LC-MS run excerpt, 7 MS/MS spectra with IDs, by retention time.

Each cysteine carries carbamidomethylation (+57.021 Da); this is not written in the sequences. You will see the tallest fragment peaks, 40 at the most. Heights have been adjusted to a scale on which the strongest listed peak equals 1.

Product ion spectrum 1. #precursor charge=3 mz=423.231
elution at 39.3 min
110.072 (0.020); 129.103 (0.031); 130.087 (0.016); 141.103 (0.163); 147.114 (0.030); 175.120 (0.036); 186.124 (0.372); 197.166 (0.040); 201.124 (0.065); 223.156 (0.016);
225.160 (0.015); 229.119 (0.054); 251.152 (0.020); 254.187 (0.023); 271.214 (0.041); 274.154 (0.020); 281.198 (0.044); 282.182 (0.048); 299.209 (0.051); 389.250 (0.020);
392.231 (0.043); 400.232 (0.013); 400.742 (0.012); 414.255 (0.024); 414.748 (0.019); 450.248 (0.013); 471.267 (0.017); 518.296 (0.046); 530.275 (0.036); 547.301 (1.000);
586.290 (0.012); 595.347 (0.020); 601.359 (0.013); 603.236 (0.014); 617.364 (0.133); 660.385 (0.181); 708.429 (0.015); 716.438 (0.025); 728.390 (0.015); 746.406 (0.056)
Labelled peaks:
y1 175.120
y3 400.232
y4 471.267
y5 586.290
a3 186.124
Possible identities:
  AAALAAAAADAPQR 90%
Modifications: none
Elemental formula: C53H90N18O18
Backbone bonds with an ion: 4 of 13
Measured neutral mass: 1266.671 Da
Probable second peptide in the scan: VEVELTR/2 at m/z 423.24, with b2 229.119, y3 389.250, y4 518.296, y5 617.364, y6 746.406

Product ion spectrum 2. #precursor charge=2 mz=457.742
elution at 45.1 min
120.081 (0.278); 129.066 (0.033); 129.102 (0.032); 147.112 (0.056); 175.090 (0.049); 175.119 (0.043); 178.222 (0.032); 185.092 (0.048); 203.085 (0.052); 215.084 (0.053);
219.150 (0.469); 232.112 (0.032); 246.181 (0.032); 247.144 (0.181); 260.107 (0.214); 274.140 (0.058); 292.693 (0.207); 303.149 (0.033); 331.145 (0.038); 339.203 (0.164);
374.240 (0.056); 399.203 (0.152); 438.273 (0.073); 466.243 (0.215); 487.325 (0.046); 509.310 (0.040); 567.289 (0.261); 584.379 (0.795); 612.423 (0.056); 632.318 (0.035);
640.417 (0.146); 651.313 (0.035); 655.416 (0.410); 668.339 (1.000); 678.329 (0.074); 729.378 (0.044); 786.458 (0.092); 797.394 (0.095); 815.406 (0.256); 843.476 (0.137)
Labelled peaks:
y1 175.119
y4 466.243
y5 567.289
y6 668.339
y7 815.406
b2 247.144
y6-NH3 651.313
y7-H2O 797.394
y7-H2O^2 399.203
a2 219.150
immonium F 120.081
Possible identities:
  VFTTGFSR 99%
Modifications: none
Elemental formula: C42H63N11O12
Backbone bonds with an ion: 5 of 7
Measured neutral mass: 913.469 Da
Probable second peptide in the scan: AGMAPLQVK/2 at m/z 457.76, with b2 129.066, y1 147.112, y2 246.181, b3 260.107, b4 331.145, y3 374.240, y4 487.325, y5 584.379, y6 655.416, y7 786.458, y8 843.476

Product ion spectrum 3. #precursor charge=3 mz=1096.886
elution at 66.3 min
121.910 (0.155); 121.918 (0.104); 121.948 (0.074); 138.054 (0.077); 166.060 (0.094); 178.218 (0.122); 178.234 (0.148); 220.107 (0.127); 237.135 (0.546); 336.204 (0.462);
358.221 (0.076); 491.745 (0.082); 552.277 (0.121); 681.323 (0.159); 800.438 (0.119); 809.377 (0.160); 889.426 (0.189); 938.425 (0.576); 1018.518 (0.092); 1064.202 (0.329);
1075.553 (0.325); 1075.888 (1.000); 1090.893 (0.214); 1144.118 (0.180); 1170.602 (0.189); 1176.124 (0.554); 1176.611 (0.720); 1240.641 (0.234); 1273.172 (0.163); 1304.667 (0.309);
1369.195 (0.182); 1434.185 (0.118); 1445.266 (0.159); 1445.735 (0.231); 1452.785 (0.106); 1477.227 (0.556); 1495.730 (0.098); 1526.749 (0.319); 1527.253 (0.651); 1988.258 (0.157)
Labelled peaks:
y9 889.426
y12 1170.602
y15 1452.785
y23^2 1176.124
y24^2 1240.641
y26^2 1304.667
y27^2 1369.195
y29^2 1477.227
y30^2 1526.749
b2 237.135
b3 336.204
b5 552.277
b6 681.323
b8 809.377
b9 938.425
y23-CH4SO^2 1144.118
b30-H2O^2 1527.253
precursor-CH4SO^3 1075.553
precursor-H2O^3 1090.893
precursor-CH4SO^3 isotope 1075.888
Possible identities:
  VHVSEEGAEPEAM[+15.9949]LEVLGPKPALPAGTEDTAK 90%
Modifications: oxidation on M13
Elemental formula: C142H230N36O51S
Backbone bonds with an ion: 9 of 31
Measured neutral mass: 3287.636 Da

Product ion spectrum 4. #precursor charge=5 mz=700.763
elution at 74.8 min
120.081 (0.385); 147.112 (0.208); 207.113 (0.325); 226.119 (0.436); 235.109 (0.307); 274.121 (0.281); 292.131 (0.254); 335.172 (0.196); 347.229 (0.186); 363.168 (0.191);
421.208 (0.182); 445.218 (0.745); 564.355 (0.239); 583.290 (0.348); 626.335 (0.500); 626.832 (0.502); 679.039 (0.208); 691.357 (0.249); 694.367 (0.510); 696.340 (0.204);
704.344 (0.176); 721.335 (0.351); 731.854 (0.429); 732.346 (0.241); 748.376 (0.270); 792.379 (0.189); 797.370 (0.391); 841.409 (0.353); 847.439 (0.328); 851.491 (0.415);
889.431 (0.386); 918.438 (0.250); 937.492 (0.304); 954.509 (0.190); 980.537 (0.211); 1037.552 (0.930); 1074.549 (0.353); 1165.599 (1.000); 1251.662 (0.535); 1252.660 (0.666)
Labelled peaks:
y1 147.112
y7 721.335
y8 792.379
y9 889.431
y9^2 445.218
b11^2 583.290
b13^2 696.340
b14^2 731.854
b15^2 797.370
b17^2 918.438
b22^2 1165.599
int. PAG 226.119
Possible identities:
  ARVHVSEEGAEPEAMLEVLGPKPALPAGTEDTAK 90%
Modifications: none
Elemental formula: C151H247N41O52S
Backbone bonds with an ion: 10 of 33
Measured neutral mass: 3498.779 Da

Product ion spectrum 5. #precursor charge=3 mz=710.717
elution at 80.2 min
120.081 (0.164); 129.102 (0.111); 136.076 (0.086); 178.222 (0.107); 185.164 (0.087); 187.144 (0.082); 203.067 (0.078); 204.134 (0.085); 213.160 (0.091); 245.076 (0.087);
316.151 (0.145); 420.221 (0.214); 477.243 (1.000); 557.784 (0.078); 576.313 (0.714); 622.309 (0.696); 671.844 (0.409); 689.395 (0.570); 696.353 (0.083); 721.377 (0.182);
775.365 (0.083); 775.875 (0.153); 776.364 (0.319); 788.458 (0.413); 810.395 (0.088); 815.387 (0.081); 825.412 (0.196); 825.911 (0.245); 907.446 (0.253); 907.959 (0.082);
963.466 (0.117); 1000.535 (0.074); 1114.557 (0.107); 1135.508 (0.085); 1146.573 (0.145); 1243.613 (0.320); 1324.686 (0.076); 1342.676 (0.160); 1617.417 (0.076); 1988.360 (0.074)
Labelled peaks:
y4 420.221
y5 477.243
y6 576.313
y7 689.395
y8 788.458
b10 1114.557
b10^2 557.784
b11 1243.613
b11^2 622.309
b12 1342.676
b12^2 671.844
b13^2 721.377
b12-H2O 1324.686
int. VL-CO 185.164
int. VL 213.160
int. DE 245.076
Possible identities:
  EGLLDKTEIDEVVLVGGSTR 90%
Modifications: none
Elemental formula: C91H156N24O34
Backbone bonds with an ion: 7 of 19
Measured neutral mass: 2129.129 Da

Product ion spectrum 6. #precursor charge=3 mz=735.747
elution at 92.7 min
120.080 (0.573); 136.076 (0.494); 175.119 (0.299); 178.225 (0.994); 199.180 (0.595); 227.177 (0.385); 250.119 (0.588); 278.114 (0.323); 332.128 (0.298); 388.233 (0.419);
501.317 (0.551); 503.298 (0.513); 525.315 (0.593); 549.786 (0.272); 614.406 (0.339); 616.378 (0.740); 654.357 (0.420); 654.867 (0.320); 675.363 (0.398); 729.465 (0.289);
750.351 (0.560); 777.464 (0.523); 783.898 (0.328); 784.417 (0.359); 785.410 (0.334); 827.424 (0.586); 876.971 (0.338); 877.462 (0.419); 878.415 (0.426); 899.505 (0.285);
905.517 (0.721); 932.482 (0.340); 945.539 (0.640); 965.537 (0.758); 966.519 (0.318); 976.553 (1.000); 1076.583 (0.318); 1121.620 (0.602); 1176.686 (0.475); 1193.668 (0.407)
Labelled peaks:
y1 175.119
y3 388.233
y4 501.317
y5 614.406
y6 777.464
y7 905.517
y8 976.553
y10 1176.686
immonium Y 136.076
Possible identities:
  QVTITGSAASISLAQYLINVR 90%
Modifications: none
Elemental formula: C97H165N27O31
Backbone bonds with an ion: 8 of 20
Measured neutral mass: 2204.219 Da

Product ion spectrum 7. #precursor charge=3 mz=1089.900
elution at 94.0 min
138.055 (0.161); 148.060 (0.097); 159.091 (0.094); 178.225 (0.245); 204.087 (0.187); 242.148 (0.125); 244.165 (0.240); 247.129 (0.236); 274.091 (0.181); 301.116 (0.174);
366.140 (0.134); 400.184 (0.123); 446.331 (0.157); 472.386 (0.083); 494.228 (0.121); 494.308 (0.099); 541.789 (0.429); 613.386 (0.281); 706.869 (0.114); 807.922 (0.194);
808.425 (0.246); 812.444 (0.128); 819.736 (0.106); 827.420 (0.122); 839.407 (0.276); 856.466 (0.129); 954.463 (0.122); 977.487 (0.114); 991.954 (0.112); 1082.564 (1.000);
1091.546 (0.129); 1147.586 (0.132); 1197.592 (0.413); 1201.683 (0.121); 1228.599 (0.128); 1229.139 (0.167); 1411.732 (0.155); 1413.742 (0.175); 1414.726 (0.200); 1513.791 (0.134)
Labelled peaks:
y2 244.165
y4 494.308
y7 856.466
y9 1082.564
y9^2 541.789
y10 1197.592
y12 1411.732
y14^2 827.420
y20^2 1228.599
y25^2 1513.791
b3 242.148
b8 812.444
b14^2 807.922
b14^2 isotope 808.425
Possible identities:
  GLASLEQLYLHFNQIETLDPESFQHLPK 90%
Modifications: none
Elemental formula: C150H227N37O45
Backbone bonds with an ion: 9 of 27
Measured neutral mass: 3266.678 Da

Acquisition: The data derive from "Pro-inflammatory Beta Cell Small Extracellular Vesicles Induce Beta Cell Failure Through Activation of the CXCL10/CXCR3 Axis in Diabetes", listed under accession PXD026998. Sample origin: Mus musculus. Protease used: trypsin. Run on Orbitrap Fusion Lumos, fragmented with HCD.